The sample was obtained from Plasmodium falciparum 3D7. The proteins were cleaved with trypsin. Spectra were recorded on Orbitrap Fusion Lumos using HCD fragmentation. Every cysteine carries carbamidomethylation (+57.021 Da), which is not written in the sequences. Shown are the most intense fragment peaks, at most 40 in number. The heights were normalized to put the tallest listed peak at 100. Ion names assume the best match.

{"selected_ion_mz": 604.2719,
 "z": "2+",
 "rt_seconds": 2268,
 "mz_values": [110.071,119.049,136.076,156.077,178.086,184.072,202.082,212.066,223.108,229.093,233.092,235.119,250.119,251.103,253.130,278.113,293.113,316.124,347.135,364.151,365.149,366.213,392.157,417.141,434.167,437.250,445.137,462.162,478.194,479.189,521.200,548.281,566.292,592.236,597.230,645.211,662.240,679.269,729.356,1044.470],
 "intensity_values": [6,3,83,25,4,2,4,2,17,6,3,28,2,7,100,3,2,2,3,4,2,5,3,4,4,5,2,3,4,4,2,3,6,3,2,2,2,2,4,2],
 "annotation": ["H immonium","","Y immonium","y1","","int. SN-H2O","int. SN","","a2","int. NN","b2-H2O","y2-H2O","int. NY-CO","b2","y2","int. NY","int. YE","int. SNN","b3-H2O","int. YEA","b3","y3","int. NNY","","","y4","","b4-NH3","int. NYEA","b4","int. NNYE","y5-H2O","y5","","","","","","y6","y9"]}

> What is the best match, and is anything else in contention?
YSNNYEAIPH, confident, 99%